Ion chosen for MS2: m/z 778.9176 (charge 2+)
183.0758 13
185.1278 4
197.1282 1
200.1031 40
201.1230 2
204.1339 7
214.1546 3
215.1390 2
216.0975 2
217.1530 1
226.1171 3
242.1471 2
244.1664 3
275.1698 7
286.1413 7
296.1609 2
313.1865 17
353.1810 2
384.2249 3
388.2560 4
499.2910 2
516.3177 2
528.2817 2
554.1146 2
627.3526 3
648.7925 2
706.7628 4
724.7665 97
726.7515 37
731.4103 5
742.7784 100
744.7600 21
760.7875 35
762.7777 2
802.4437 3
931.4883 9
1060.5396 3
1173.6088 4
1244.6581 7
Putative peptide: AQIALEEASQQLAGK
Certainty: 0.99
Alternative assignments: -
PTMs: none | Molecular formula: C66H113N19O24 | Bond coverage: 11 of 14 | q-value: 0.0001 | Protein: Mitogen-activated protein kinase 6 (MAPK6, Q16659) | Organism: Homo sapiens
Explained peaks: 183.0758 b2-NH3+ | 200.1031 b2+ | 204.1339 y2+ | 275.1698 y3+ | 296.1609 b3-NH3+ | 313.1865 b3+ | 384.2249 b4+ | 388.2560 y4+ | 499.2910 y5-NH3+ | 516.3177 y5+ | 627.3526 y6-NH3+ | 731.4103 y7+ | 802.4437 y8+ | 931.4883 y9+ | 1060.5396 y10+ | 1173.6088 y11+ | 1244.6581 y12+

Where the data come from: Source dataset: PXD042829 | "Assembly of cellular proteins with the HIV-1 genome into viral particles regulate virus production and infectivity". The sample was sourced from Homo sapiens. The sample: strain: SupT1; material: Flag immunoprecipitate from cell lysate. Cleavage enzyme: trypsin. Acquired on Q Exactive. Charge deconvolution was applied to those fragments whose charge was readable.